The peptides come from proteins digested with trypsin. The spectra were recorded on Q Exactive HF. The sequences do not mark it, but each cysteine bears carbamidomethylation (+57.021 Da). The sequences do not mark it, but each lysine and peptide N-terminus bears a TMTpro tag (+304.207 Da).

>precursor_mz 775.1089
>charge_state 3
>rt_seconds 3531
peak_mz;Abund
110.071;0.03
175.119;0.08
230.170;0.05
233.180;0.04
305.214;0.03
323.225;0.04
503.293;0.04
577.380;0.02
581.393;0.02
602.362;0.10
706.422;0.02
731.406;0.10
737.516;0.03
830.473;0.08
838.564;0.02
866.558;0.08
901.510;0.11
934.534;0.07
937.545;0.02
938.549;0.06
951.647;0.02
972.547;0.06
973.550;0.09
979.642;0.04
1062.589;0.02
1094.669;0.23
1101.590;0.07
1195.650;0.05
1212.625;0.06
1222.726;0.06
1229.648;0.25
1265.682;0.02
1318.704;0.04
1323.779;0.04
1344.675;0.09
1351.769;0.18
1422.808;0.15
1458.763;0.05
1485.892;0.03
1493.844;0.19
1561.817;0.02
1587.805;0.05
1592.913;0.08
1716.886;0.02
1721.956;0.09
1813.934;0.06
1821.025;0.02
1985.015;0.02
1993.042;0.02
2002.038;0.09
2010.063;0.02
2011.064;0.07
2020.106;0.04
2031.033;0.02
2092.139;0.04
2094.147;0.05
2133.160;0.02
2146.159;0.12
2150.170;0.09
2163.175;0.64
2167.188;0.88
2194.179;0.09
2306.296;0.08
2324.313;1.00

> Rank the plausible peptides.
KEIDQEAAVEVSQLR (0.99)

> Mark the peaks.
1229.648 = y(11), 1094.669 = b(4), 1493.844 = b(8), 1351.769 = b(6), 1422.808 = b(7), 901.510 = y(8), 602.362 = y(5), 731.406 = y(6), 1721.956 = b(10), 1344.675 = y(12), 175.119 = y(1), 830.473 = y(7), 1592.913 = b(9), 866.558 = b(2), 1101.590 = y(10), 1222.726 = b(5), 1212.625 = y(11)-NH3, 972.547 = y(9), 979.642 = b(3), 1323.779 = a(6), 503.293 = y(4), 305.214 = cleaved tag, 737.516 = b(1), 951.647 = a(3), 1821.025 = b(11), 838.564 = a(2)

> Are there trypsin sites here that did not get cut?
missed=1; after K1.

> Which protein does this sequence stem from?
Cytochrome b-c1 complex subunit Rieske, mitochondrial (Uqcrfs1, P20788), residues 182 to 196.